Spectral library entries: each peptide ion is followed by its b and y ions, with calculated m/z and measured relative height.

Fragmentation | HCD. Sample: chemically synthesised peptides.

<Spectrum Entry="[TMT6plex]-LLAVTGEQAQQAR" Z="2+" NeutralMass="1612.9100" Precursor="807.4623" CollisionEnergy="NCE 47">
<mz>175.119 246.156 343.254 374.215 456.338 502.273 527.375 573.310 626.444 701.369 727.492 784.513 887.433 913.556 988.481 1041.614 1087.549 1158.586 1271.670</mz>
<intensity>44.0 10.0 100.0 6.0 62.0 4.0 66.0 5.0 25.0 9.0 10.0 9.0 4.0 9.0 5.0 2.0 3.0 4.0 3.0</intensity>
<assignment>"y1" "y2" "b1" "y3" "b2" "y4" "b3" "y5" "b4" "y6" "b5" "b6" "y8" "b7" "y9" "b8" "y10" "y11" "y12"</assignment>
</Spectrum>

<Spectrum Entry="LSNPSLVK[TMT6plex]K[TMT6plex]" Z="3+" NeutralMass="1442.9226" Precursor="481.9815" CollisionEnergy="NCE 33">
<mz>201.123 315.166 367.270 376.276 416.805 473.347 516.863 565.389 622.411 665.927 733.534</mz>
<intensity>4.0 1.0 14.0 11.0 19.0 18.0 29.0 100.0 15.0 16.0 1.0</intensity>
<assignment>"b2" "b3" "y2 2+" "y1" "y3 2+" "y4 2+" "y5 2+" "y6 2+" "y7 2+" "y8 2+" "y2"</assignment>
</Spectrum>

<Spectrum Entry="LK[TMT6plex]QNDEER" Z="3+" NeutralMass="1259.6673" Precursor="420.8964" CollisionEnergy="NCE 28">
<mz>175.119 236.178 300.208 304.162 395.670 414.742 433.204 471.349 548.231 574.299 599.408 662.274 790.333</mz>
<intensity>14.0 7.0 10.0 26.0 13.0 5.0 24.0 100.0 34.0 51.0 7.0 49.0 20.0</intensity>
<assignment>"y1" "b2 2+" "b3 2+" "y2" "y6 2+" "b5 2+" "y3" "b2" "y4" "y7 2+" "b3" "y5" "y6"</assignment>
</Spectrum>

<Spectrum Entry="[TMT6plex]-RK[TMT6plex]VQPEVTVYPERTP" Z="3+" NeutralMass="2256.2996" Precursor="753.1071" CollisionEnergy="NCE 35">
<mz>116.071 217.118 372.268 373.219 485.832 534.358 598.879 648.414 698.937 748.472 762.378 830.003 861.446 936.525 943.051 962.494 970.656 1061.563 1287.658</mz>
<intensity>21.0 15.0 12.0 46.0 61.0 10.0 80.0 34.0 75.0 100.0 39.0 99.0 19.0 19.0 43.0 29.0 14.0 29.0 30.0</intensity>
<assignment>"y1" "y2" "b2 2+" "y3" "b4 2+" "b5 2+" "b6 2+" "b7 2+" "b8 2+" "b9 2+" "y6" "b10 2+" "y7" "y14 2+" "b12 2+" "y8" "b4" "y9" "y11"</assignment>
</Spectrum>

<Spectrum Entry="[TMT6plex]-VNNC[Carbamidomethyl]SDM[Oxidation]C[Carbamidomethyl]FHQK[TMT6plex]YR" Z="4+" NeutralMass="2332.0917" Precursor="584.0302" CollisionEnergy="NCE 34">
<mz>175.119 320.857 329.239 348.224 412.253 423.224 443.282 472.236 480.782 510.578 539.589 554.317 557.324 592.932 634.332 707.850 717.355 720.334 765.363 804.387 808.879 888.895 919.414</mz>
<intensity>47.0 6.0 38.5 10.8 20.5 8.4 89.2 30.1 57.8 14.5 12.0 62.6 84.3 13.3 97.6 55.4 25.3 8.4 100.0 9.6 79.5 13.3 15.7</intensity>
<assignment>"y1" "y5 3+" "b1" "y3 2+" "y4 2+" "y7 3+" "b2" "y8 3+" "y5 2+" "y9 3+" "y10 3+" "y6 2+" "b3" "y11 3+" "y7 2+" "y8 2+" "b4" "b13 3+" "y9 2+" "b5" "y10 2+" "y11 2+" "b6"</assignment>
</Spectrum>

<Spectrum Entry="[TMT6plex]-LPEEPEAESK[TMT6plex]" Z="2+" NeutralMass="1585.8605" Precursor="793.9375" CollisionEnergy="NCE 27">
<mz>343.254 376.276 440.307 445.245 463.308 509.766 569.350 592.350 622.814 663.387 698.392 792.430 889.483 924.488 995.525 1018.525 1124.567 1147.568 1211.599 1244.621</mz>
<intensity>96.0 5.0 1.0 3.0 16.0 1.0 9.0 5.0 21.0 10.0 23.0 2.0 41.0 5.0 1.0 10.0 7.0 3.0 2.0 100.0</intensity>
<assignment>"b1" "y1" "b2" "y6 2+" "y2" "y7 2+" "b3" "y3" "y9 2+" "y4" "b4" "y5" "y6" "b6" "b7" "y7" "b8" "y8" "b9" "y9"</assignment>
</Spectrum>

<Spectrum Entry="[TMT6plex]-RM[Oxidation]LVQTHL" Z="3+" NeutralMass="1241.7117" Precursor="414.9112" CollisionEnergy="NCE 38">
<mz>132.102 193.639 267.157 269.161 323.699 370.208 373.233 386.271 437.263 487.786 498.267 597.336 710.420 745.459 873.518</mz>
<intensity>51.6 45.2 16.1 93.6 22.6 25.8 51.6 9.7 100.0 29.0 9.7 6.5 3.2 6.5 3.2</intensity>
<assignment>"y1" "b1 2+" "b2 2+" "y2" "b3 2+" "y3" "b4 2+" "b1" "b5 2+" "b6 2+" "y4" "y5" "y6" "b4" "b5"</assignment>
</Spectrum>

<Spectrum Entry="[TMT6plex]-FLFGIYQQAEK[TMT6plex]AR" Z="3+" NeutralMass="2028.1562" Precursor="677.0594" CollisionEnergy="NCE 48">
<mz>175.119 246.156 302.211 377.239 490.323 603.414 637.391 694.413 732.457 803.494 807.497 931.552 970.560 1059.611 1098.619 1222.674</mz>
<intensity>34.0 8.0 2.0 100.0 69.0 7.0 38.0 78.0 3.0 6.0 18.0 2.0 3.0 3.0 1.0 4.0</intensity>
<assignment>"y1" "y2" "y3 2+" "b1" "b2" "y3" "b3" "b4" "y4" "y5" "b5" "y6" "b6" "y7" "b7" "y8"</assignment>
</Spectrum>

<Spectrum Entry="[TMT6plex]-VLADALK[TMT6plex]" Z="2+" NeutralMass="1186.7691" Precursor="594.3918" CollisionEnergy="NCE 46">
<mz>329.239 376.276 442.323 489.360 513.360 560.397 628.387 675.424 699.424 746.461 812.508 859.545</mz>
<intensity>100.0 70.0 47.0 23.0 18.0 49.0 94.0 14.0 24.0 14.0 6.0 12.0</intensity>
<assignment>"b1" "y1" "b2" "y2" "b3" "y3" "b4" "y4" "b5" "y5" "b6" "y6"</assignment>
</Spectrum>

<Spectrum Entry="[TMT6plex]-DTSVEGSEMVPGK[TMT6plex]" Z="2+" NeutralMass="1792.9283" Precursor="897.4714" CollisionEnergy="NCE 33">
<mz>345.197 376.276 433.297 446.245 530.350 533.277 629.418 632.345 760.459 761.388 818.409 889.501 905.441 976.534 1033.555 1034.484 1162.598 1165.524 1261.666 1264.593 1348.698</mz>
<intensity>14.0 12.0 4.0 7.0 100.0 14.0 10.0 11.0 6.0 14.0 5.0 5.0 6.0 3.0 8.0 23.0 5.0 30.0 1.0 23.0 1.0</intensity>
<assignment>"b1" "y1" "y2" "b2" "y3" "b3" "y4" "b4" "y5" "b5" "b6" "y6" "b7" "y7" "y8" "b8" "y9" "b9" "y10" "b10" "y11"</assignment>
</Spectrum>